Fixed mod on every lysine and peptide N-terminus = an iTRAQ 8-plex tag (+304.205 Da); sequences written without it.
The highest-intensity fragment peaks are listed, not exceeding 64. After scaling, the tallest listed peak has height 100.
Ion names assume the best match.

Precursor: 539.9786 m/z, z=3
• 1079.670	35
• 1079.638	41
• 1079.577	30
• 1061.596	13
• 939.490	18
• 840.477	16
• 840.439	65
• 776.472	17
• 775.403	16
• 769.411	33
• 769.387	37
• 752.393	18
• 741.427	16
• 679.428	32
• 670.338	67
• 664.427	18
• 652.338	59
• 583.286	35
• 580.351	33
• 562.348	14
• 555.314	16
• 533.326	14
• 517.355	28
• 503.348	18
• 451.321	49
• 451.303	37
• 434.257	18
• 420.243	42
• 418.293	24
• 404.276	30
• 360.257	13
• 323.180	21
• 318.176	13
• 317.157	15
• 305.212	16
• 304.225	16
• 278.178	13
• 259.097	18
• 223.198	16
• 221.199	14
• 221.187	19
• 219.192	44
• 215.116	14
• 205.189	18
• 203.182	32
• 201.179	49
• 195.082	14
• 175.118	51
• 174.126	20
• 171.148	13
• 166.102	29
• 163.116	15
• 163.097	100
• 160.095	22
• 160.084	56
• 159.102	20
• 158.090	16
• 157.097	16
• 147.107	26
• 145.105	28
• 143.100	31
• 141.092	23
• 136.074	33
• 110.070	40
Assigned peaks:
451.321,y_1 +K
580.351,y_2 +E
679.428,y_3 +V
420.243,b_1 +D
670.338,b_3 +YS
769.411,b_4 +V
840.439,b_5 +A
562.348,y_2-H2O
555.314,a_2
136.074,immonium Y
305.212,intact tag
Likeliest peptide: DYSVAVVEK [0.99]
Modifications: only the fixed ones; Precursor error: -5.9 ppm; Explained intensity: 23%; Bond coverage: 7 of 8; Protein match: Bacteriochlorophyll synthase (TEU_02685, A0A097QS73); Precursor neutral mass: 1616.914 Da

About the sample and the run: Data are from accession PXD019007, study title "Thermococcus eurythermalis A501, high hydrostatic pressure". Taxon: Thermococcus eurythermalis. Conditions of this sample: strain: A501; material: cells; medium: Thermococcales rich medium; genome: CP008887-CP008888. Proteins were digested with trypsin. Instrument for these spectra: TripleTOF 5600.